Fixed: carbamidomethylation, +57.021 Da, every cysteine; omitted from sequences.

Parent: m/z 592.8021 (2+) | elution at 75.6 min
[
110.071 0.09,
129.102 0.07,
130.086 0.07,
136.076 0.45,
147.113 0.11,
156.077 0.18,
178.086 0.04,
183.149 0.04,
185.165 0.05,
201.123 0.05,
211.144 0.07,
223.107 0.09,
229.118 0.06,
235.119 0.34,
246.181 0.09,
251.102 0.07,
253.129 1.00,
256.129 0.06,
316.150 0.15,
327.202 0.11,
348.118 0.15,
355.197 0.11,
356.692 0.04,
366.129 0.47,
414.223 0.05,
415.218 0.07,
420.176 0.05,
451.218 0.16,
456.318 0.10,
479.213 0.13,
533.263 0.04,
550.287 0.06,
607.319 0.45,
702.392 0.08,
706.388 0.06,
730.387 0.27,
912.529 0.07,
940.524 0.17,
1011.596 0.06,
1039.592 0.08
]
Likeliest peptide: YSDLVPTGVPH, probability 99%
Mods: none | Monoisotopic mass: 1183.5873 Da | Precursor mass error: +1.9 ppm | From protein: Cytochrome P450 2C8 (CYP2C8, P10632) | Position in protein: 358-368 | Organism: Homo sapiens | Stretches of unproven order: Y1-S2, P6-V9
Annotated peaks:
y1	156.08
y2	253.13
y6	607.32
y7	706.39
b2	251.10
b3	366.13
b4	479.21
y2-18	235.12
b3-18	348.12
a2	223.11
a4	451.22
internal-DL-28	201.12
internal-DL	229.12
internal-PTG	256.13
internal-SDL	316.15
internal-VPTG	355.20
internal-SDLV	415.22
immonium H	110.07
immonium Y	136.08

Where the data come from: Organism(s): Homo sapiens. The sample: method: Q Exactive, LC-MS/MS. Fragmented using HCD.